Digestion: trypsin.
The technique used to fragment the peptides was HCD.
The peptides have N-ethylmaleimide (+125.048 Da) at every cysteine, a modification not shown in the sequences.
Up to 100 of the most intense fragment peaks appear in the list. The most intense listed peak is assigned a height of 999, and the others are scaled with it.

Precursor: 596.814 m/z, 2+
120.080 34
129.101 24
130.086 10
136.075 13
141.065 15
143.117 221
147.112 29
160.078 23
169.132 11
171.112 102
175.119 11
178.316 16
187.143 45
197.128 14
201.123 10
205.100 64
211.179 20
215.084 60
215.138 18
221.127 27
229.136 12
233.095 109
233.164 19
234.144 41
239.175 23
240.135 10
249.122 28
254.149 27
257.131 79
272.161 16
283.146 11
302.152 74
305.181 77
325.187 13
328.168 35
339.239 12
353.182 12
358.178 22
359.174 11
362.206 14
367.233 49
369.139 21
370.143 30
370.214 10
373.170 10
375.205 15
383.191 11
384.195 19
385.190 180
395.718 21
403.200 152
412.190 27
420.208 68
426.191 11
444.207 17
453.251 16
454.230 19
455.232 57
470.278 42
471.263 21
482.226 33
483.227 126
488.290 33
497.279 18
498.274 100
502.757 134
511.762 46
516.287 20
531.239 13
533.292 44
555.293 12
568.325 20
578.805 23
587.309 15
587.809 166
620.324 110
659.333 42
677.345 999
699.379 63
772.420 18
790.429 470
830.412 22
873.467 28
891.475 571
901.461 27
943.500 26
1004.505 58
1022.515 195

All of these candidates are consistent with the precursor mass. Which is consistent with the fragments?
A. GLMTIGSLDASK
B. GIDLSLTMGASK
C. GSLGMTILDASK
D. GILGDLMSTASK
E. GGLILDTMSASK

Best fit: A

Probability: 0.99
Explained peaks: y1 +K = 147.112 | y2 +S = 234.144 | y3 +A = 305.181 | y4 +D = 420.208 | y5 +L = 533.292 | y6 +S = 620.324 | y7 +G = 677.345 | y8 +I = 790.429 | y8++ = 395.718 | y9 +T = 891.475 | y10 +M = 1022.515 | y10++ = 511.762 | b2 +GL = 171.112 | b3 +M = 302.152 | b4 +T = 403.200 | b5 +I = 516.287 | y1-H2O = 129.101 | y1-NH3 = 130.086 | y7-H2O = 659.333 | y8-H2O = 772.420 | y9-H2O = 873.467 | y10-H2O = 1004.505 | y10-H2O++ = 502.757 | b4-H2O = 385.190 | b5-H2O = 498.274 | b6-H2O = 555.293 | a2 = 143.117 | a4 = 375.205 | a5 = 488.290 | p-H2O++ = 587.809 | internal TI-CO = 187.143 | internal TI-H2O = 197.128 | internal SL = 201.123 | internal MT-CO = 205.100 | internal MT-H2O = 215.084 | internal TI = 215.138 | internal MT = 233.095 | internal TIG-H2O = 254.149 | internal TIG = 272.161 | internal GSLD = 373.170